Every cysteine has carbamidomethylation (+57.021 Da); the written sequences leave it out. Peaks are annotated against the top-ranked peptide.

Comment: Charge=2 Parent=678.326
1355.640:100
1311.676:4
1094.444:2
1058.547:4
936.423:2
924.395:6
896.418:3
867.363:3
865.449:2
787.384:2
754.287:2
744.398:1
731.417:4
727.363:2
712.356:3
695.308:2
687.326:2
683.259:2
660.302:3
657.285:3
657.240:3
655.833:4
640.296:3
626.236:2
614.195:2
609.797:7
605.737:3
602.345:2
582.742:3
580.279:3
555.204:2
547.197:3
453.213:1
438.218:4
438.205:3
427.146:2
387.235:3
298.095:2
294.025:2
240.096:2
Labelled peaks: 298.095: b2, 427.146: b3, 555.204: b4, 602.345: y6, 609.797: y12 2+, 626.236: b5, 683.259: b6, 754.287: b7, 867.363: b8, 924.395: b9, 1058.547: y11, 1355.640: precursor
Likeliest peptide: HCEQAGAIGVDAK [99%]
Modifications: only the fixed ones
Calculated monoisotopic mass: 1354.6299 Da
Bond coverage: 9 of 12
Observed mass: 1354.637 Da

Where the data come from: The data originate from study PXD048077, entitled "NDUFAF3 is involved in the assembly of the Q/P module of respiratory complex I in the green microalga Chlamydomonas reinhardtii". The analysed material came from Chlamydomonas reinhardtii. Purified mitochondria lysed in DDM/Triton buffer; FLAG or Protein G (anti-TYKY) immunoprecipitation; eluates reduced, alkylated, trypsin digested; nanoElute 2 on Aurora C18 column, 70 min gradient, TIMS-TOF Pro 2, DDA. Recorded for this sample: material: purified mitochondria; extract: immunoprecipitation eluate. Protease used: trypsin. Data acquired on Q Exactive.